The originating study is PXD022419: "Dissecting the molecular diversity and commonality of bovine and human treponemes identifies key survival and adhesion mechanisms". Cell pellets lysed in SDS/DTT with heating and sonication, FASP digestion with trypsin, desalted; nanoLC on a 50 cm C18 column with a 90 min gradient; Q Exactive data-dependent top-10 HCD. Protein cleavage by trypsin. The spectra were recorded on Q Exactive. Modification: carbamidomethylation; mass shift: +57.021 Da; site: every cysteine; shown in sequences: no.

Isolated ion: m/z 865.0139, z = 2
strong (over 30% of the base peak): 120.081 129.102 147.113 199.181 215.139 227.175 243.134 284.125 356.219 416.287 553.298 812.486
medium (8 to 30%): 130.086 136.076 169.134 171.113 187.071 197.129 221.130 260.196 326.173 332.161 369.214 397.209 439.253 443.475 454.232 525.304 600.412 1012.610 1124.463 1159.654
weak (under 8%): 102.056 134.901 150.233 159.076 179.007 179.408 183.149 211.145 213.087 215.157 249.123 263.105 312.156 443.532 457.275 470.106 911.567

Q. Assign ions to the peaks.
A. y1 = 147.113; y2 = 260.196; y4 = 416.287; y6 = 600.412; y8 = 812.486; y9 = 911.567; y10 = 1012.610; y11 = 1159.654; b2 = 227.175; b3 = 356.219; y1-H2O = 129.102; y1-NH3 = 130.086; a2 = 199.181; DA-CO internal = 159.076; VP-CO internal = 169.134; IG internal = 171.113; DA internal = 187.071; VP internal = 197.129; PD internal = 213.087; IT internal = 215.139; TF-CO internal = 221.130; LE internal = 243.134; TF internal = 249.123; PDA internal = 284.125; VPD internal = 312.156; PDAI internal = 397.209; PDAIG internal = 454.232; PDAIGV internal = 553.298; Imm-E = 102.056; Imm-F = 120.081

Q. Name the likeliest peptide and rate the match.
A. ILEITFTVPDAIGVLK [99%]